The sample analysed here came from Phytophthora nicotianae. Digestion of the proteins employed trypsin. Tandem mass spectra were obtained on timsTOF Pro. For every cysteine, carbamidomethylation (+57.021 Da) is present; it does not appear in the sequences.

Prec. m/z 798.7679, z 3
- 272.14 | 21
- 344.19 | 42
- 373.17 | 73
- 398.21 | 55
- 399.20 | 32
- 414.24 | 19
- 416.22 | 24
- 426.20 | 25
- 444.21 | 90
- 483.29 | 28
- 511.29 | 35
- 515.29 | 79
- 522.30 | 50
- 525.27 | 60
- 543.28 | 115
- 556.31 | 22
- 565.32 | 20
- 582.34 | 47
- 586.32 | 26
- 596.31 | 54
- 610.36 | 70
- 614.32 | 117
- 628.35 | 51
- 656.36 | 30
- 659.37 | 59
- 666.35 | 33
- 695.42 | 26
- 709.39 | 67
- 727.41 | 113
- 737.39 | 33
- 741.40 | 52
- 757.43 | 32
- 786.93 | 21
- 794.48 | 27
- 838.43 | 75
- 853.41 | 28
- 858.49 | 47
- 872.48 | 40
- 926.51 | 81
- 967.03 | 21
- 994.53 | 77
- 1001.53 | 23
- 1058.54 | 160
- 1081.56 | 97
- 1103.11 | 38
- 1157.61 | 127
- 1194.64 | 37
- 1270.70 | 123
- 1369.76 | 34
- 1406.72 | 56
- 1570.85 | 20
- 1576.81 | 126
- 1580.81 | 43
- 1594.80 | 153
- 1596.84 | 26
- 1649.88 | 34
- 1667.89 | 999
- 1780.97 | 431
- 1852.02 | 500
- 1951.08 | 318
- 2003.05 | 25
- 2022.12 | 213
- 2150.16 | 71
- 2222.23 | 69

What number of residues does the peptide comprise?
Number of residues: 23.

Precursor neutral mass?
2393.282 Da, obtained as 3 × (m/z − 1.00728).

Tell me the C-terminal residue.
R, that is, arginine.

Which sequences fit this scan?
ATAEAVALPSNVIVGENVHYLAR - firm

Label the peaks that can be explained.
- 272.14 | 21 n/a
- 344.19 | 42 n/a
- 373.17 | 73 b4
- 398.21 | 55 n/a
- 399.20 | 32 n/a
- 414.24 | 19 SNVI internal
- 416.22 | 24 a5
- 426.20 | 25 b5-18
- 444.21 | 90 b5
- 483.29 | 28 n/a
- 511.29 | 35 PSNVI internal
- 515.29 | 79 a6
- 522.30 | 50 y4
- 525.27 | 60 b6-18
- 543.28 | 115 b6
- 556.31 | 22 n/a
- 565.32 | 20 n/a
- 582.34 | 47 n/a
- 586.32 | 26 a7
- 596.31 | 54 b7-18
- 610.36 | 70 PSNVIV internal
- 614.32 | 117 b7
- 628.35 | 51 n/a
- 656.36 | 30 n/a
- 659.37 | 59 y5
- 666.35 | 33 n/a
- 695.42 | 26 n/a
- 709.39 | 67 b8-18
- 727.41 | 113 b8
- 737.39 | 33 n/a
- 741.40 | 52 n/a
- 757.43 | 32 n/a
- 786.93 | 21 n/a
- 794.48 | 27 n/a
- 838.43 | 75 n/a
- 853.41 | 28 n/a
- 858.49 | 47 n/a
- 872.48 | 40 y7
- 926.51 | 81 y17^2
- 967.03 | 21 y18-18^2
- 994.53 | 77 n/a
- 1001.53 | 23 y8
- 1058.54 | 160 y9
- 1081.56 | 97 n/a
- 1103.11 | 38 n/a
- 1157.61 | 127 y10
- 1194.64 | 37 n/a
- 1270.70 | 123 y11
- 1369.76 | 34 y12
- 1406.72 | 56 n/a
- 1570.85 | 20 y14
- 1576.81 | 126 n/a
- 1580.81 | 43 n/a
- 1594.80 | 153 n/a
- 1596.84 | 26 n/a
- 1649.88 | 34 y15-18
- 1667.89 | 999 y15
- 1780.97 | 431 y16
- 1852.02 | 500 y17
- 1951.08 | 318 y18
- 2003.05 | 25 n/a
- 2022.12 | 213 y19
- 2150.16 | 71 n/a
- 2222.23 | 69 y21